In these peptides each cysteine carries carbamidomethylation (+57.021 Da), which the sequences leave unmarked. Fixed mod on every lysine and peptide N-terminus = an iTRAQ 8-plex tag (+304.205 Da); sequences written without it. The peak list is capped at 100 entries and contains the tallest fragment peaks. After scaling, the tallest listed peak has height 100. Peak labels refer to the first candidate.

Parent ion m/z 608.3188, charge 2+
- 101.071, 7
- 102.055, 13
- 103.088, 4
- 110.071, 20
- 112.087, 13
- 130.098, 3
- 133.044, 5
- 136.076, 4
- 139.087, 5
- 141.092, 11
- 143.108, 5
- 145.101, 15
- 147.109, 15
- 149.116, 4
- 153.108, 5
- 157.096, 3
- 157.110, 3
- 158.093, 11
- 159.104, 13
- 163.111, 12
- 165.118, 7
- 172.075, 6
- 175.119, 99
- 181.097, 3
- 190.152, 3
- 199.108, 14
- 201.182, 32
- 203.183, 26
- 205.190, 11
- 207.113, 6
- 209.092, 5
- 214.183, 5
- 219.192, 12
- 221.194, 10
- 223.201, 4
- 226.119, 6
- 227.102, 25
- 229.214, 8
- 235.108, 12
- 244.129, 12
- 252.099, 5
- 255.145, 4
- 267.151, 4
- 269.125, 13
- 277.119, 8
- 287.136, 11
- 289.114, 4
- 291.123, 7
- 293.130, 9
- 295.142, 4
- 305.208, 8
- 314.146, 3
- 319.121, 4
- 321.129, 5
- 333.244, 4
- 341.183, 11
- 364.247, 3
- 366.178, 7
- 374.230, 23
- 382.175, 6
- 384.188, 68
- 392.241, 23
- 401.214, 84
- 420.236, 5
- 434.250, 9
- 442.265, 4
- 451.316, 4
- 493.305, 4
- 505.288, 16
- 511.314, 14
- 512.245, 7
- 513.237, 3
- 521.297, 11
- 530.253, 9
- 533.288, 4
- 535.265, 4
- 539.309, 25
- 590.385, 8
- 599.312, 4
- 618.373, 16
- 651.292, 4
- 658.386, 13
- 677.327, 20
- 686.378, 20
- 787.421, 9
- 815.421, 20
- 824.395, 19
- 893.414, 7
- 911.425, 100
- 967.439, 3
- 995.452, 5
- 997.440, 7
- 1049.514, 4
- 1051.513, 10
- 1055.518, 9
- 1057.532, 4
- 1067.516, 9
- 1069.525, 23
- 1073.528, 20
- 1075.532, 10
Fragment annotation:
m/z 175.12: y_1
m/z 401.21: y_3
m/z 384.19: y_3-NH3
m/z 539.31: b_2
m/z 392.24: b_1
m/z 677.33: y_5
m/z 815.42: b_4
m/z 686.38: b_3
m/z 824.40: y_6
m/z 511.31: a_2
m/z 112.09: imm R-NH3
m/z 658.39: a_3
m/z 102.06: imm E
m/z 521.30: b_2-H2O
m/z 158.09: y_1-NH3
m/z 287.14: y_2-NH3
m/z 530.25: y_4
m/z 787.42: a_4
m/z 512.25: y_4-H2O
m/z 599.31: p-H2O++
m/z 513.24: y_4-NH3
m/z 364.25: a_1
Best hit: SFFEPER
How sure: probable, 95%
Modified residues: only the fixed ones
Molecular formula: C49[13C]7H82N13[15N]O16
Mass error: -0.7 ppm
Explained intensity: 40%
Bonds covered: 5 of 6
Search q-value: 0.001
Precursor neutral mass: 1214.623 Da
Residues whose order the peaks leave open: P5-E6

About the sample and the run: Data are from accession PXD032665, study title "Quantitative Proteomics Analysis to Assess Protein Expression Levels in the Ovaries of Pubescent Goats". The origin of the sample is Capra hircus. Ovarian proteins extracted, trypsin digested, iTRAQ labelled and pooled; Easy-nLC 1200 C18 nano-LC (60 min gradient) coupled to Orbitrap Exploris 480, nano-ESI positive, data-dependent acquisition with HCD. Recorded for this sample: strain: Anhui white goat; material: ovary; itraq mix: prepubertal and pubertal ovaries. Digestion was done with trypsin.